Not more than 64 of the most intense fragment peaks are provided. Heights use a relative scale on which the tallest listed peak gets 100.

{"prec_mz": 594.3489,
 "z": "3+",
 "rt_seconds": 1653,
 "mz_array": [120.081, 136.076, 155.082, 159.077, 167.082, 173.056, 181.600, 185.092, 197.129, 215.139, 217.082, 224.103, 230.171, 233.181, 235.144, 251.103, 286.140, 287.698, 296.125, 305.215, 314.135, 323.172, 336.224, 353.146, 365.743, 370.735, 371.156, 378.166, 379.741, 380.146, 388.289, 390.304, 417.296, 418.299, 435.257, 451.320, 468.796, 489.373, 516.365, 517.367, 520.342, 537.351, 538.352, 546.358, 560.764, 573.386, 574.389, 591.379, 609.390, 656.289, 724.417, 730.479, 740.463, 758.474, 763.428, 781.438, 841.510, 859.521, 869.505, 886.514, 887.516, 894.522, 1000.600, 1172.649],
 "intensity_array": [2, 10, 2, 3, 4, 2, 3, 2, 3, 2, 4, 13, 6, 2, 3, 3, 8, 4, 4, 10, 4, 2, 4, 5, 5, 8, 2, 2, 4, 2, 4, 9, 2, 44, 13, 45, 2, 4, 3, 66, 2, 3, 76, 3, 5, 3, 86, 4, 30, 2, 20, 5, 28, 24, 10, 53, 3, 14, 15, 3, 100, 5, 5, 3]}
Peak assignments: 451.320 is y1 +K[TMTpro], 538.352 is y2 +S, 609.390 is y3 +A, 724.417 is y4 +D, 781.438 is y5 +G, 894.522 is y6 +I, 418.299 is b1 +[TMTpro]-L, 517.367 is b2 +V, 574.389 is b3 +G, 758.474 is b5 +PS, 887.516 is b6 +E, 1000.600 is b7 +I, 1172.649 is b9 +GD, 520.342 is y2-H2O, 591.379 is y3-H2O, 763.428 is y5-H2O, 740.463 is b5-H2O, 869.505 is b6-H2O, 390.304 is a1, 489.373 is a2, 730.479 is a5, 859.521 is a6, 155.082 is int(GP), 159.077 is int(AS), 167.082 is int(PS-H2O), 173.056 is int(GD), 185.092 is int(PS), 217.082 is int(SE), 286.140 is int(IGD), 296.125 is int(PSE-H2O), 314.135 is int(PSE), 371.156 is int(GPSE), 305.215 is tag ion
Assignment: [TMTpro]-LVGPSEIGDASK[TMTpro] [99%]
Calculated monoisotopic mass: 1780.0228 Da | Precursor error: +1.2 ppm | Matched intensity: 85% | Bonds covered: 10 of 11 | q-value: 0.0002 | Protein's organism: Mus musculus

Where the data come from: organism=Mus musculus. The sample: multiplex: pooled TMTpro-16plex channels of mixed experimental conditions. The peptides come from proteins digested with trypsin. Fragmentation: HCD; instrument: Orbitrap Eclipse.